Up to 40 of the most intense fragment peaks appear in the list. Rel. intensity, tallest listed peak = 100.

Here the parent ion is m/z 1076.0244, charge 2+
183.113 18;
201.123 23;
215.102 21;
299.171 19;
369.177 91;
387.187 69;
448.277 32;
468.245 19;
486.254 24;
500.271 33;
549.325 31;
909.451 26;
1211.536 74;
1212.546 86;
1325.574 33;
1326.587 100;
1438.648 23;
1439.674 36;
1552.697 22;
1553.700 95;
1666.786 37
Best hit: VDVTALNLNGMDC[Carbamidomethyl]GAATSTLK (90%)
Calculated monoisotopic mass: 2150.0348 Da | Precursor error: -0.2 ppm | Bond coverage: 8 of 20 | Measured neutral mass: 2150.034 Da | Stretches of unproven order: V1-D2, V3-A5, G10-A16, S18-K21
Ion assignments: 448.28 = y4, 549.33 = y5, 1211.54 = y12, 1325.57 = y13, 1438.65 = y14, 1552.70 = y15, 215.10 = b2, 486.25 = b5, 468.25 = b5-H2O, 299.17 = int ALN, 387.19 = int DVTA, 1212.55 = y12 isotope

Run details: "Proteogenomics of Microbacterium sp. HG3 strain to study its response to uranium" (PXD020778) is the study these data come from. organism=Microbacterium sp. Experimental condition: strain: HG3. Cleaved with trypsin. The spectra were recorded on Q Exactive HF.